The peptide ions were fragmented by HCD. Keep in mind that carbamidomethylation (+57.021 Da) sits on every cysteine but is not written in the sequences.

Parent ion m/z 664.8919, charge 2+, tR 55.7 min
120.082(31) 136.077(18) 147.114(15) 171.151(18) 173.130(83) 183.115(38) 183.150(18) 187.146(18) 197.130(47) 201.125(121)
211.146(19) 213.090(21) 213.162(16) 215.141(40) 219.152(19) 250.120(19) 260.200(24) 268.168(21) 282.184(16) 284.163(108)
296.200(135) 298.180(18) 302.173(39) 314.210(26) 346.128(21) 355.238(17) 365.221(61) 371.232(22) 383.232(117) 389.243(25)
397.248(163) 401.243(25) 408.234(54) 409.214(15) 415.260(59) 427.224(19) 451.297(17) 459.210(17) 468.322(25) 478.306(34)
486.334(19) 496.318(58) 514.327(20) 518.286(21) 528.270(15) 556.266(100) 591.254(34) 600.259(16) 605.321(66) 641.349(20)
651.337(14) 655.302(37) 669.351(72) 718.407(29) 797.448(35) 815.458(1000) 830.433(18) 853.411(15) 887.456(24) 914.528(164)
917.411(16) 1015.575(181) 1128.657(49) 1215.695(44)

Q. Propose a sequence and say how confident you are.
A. LSLTVPLSEELK, near certain, 99%

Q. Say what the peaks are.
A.
m/z 147.114: y1
m/z 260.200: y2
m/z 389.243: y3
m/z 518.286: y4
m/z 605.321: y5
m/z 718.407: y6
m/z 815.458: y7
m/z 408.234: y7^2+
m/z 914.528: y8
m/z 1015.575: y9
m/z 1128.657: y10
m/z 1215.695: y11
m/z 201.125: b2
m/z 314.210: b3
m/z 415.260: b4
m/z 514.327: b5
m/z 371.232: y3-H2O
m/z 797.448: y7-H2O
m/z 183.115: b2-H2O
m/z 296.200: b3-H2O
m/z 397.248: b4-H2O
m/z 496.318: b5-H2O
m/z 173.130: a2
m/z 486.334: a5
m/z 183.150: internal-PL-CO
m/z 187.146: internal-LT-CO
m/z 197.130: internal-VP
m/z 211.146: internal-PL
m/z 215.141: internal-LT
m/z 284.163: internal-SLT-H2O
m/z 298.180: internal-TVP
m/z 302.173: internal-SLT
m/z 346.128: internal-SEE
m/z 401.243: internal-SLTV
m/z 427.224: internal-PLSE
m/z 459.210: internal-LSEE
m/z 556.266: internal-PLSEE
m/z 669.351: internal-PLSEEL

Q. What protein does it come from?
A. Serine protease HTRA4 (HTRA4, P83105), residues 386 to 397.

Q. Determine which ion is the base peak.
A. m/z 815.458 represents y7, namely the last 7 residues (PLSEELK), charge 1+.

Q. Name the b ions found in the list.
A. b2, b3, b4 and b5.

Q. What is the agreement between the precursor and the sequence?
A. Theoretical m/z = 664.8872, thus error = +7.0 ppm.